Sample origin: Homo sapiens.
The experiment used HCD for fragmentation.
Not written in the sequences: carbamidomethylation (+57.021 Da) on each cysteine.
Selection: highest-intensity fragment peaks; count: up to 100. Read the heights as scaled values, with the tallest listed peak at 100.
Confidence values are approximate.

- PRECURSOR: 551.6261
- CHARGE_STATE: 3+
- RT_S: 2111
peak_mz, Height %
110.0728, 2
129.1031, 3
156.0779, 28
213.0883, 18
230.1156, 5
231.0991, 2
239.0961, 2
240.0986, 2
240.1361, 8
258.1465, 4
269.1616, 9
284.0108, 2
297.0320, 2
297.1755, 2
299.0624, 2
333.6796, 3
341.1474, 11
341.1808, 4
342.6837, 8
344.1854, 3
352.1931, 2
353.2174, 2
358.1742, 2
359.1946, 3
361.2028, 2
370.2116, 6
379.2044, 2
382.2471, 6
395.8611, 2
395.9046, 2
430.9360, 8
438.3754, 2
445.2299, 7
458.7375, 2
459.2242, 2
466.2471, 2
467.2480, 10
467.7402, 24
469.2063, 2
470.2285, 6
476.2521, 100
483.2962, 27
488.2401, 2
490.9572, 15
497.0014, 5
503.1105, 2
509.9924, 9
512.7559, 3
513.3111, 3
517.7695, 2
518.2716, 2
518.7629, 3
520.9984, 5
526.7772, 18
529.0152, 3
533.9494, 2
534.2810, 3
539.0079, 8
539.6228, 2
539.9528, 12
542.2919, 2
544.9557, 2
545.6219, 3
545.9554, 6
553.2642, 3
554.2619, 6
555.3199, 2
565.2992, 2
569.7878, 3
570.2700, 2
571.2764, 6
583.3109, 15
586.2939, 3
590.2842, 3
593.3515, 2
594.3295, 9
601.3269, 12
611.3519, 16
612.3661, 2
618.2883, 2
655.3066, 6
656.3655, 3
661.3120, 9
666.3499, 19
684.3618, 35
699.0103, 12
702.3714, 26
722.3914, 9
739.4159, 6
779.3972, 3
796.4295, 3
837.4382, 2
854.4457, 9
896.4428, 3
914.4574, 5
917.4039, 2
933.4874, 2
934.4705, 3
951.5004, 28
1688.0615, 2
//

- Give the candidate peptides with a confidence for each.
  EKTELTPDQQTLLH 99%

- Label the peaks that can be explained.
  476.2521 -> y8++ | 684.3618 -> b6-H2O | 951.5004 -> y8 | 156.0779 -> y1 | 483.2962 -> y4 | 702.3714 -> b6 | 467.7402 -> y8-NH3++ | 526.7772 -> y9++ | 213.0883 -> internal PD | 611.3519 -> y5 | 583.3109 -> y10++ | 601.3269 -> b5 | 341.1474 -> internal PDQ | 467.2480 -> y8-H2O++ | 594.3295 -> y5-NH3 | 269.1616 -> y2 | 854.4457 -> y7 | 722.3914 -> y6-NH3 | 240.1361 -> b2-H2O | 342.6837 -> b6-H2O++ | 445.2299 -> internal TELT | 370.2116 -> y6++ | 470.2285 -> b4-H2O | 739.4159 -> y6 | 545.9554 -> p-NH3+++ | 382.2471 -> y3 | 914.4574 -> b8 | 230.1156 -> internal QT | 341.1808 -> b3-H2O | 258.1465 -> b2 | 934.4705 -> y8-NH3 | 896.4428 -> b8-H2O | 344.1854 -> internal TEL | 359.1946 -> b3 | 512.7559 -> b9-H2O++ | 545.6219 -> p-H2O+++ | 297.1755 -> y5-H2O++ | 593.3515 -> y5-H2O | 933.4874 -> y8-H2O | 488.2401 -> b4 | 110.0728 -> immonium H | 469.2063 -> internal PDQQ | 518.2716 -> y9-H2O++ 13C | 231.0991 -> internal TE | 361.2028 -> y6-H2O++ | 517.7695 -> y9-H2O++ | 358.1742 -> internal QQT

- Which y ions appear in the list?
  y1, y2, y3, y4, y5, y6, y7, y8, y9 and y10.

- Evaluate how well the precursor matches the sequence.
  Calculated m/z 551.6212 implies an error of +8.9 ppm.

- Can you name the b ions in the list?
  b2, b3, b4, b5, b6 and b8.

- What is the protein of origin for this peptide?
  Bile acid receptor (NR1H4, Q96RI1), residues 255 to 268.